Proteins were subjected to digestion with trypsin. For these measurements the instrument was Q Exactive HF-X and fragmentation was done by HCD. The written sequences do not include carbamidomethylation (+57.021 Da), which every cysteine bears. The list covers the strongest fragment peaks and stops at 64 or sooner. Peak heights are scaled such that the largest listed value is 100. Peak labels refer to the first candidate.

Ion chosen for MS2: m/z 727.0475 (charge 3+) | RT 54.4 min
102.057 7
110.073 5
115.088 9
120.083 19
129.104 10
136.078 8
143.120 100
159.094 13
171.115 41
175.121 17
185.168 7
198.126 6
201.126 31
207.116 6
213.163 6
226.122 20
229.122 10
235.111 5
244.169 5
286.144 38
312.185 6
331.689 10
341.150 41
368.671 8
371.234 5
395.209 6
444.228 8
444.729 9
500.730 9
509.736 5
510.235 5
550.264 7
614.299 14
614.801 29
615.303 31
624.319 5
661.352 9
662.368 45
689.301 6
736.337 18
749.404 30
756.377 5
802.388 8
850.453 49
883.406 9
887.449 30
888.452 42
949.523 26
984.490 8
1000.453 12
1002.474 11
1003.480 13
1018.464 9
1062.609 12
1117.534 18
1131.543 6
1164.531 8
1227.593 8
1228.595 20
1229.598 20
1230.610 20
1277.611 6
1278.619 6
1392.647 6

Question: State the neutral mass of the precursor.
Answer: 2178.121 Da [(m/z − 1.00728) × 3].

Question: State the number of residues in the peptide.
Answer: It contains 19 residues.

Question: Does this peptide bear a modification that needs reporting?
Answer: Negative.

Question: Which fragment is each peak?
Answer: y7 at 850.453; y5 at 662.368; int TSP at 286.144; y6 at 749.404; y8 at 949.523; b11 at 1230.610; b10 at 1117.534; y1 at 175.121; y9 at 1062.609; b9-H2O at 1000.453; y5++ at 331.689; b9-H2O++ at 500.730; b9 at 1018.464; imm Y at 136.078; b7 at 802.388; imm E at 102.057; b10-H2O++ at 550.264; b6 at 689.301; b9++ M+1 at 510.235; b9++ at 509.736

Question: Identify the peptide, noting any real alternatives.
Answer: KMDEQGIESVLVTSPYNLR
Confidence: probable, 90%

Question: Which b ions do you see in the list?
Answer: b6, b7, b9, b10 and b11.

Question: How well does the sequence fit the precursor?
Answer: That is an error of +9.9 ppm, since the calculated m/z is 727.0403.

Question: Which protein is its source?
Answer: Aminopeptidase P family protein (CNY62_01680, A0A1D2KV11, Brochothrix thermosphacta), residues 10 to 28 (shared; other genes: 1).

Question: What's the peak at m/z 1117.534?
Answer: m/z 1117.534 is due to b10, that is, the first 10 residues (KMDEQGIESV), charge 1+.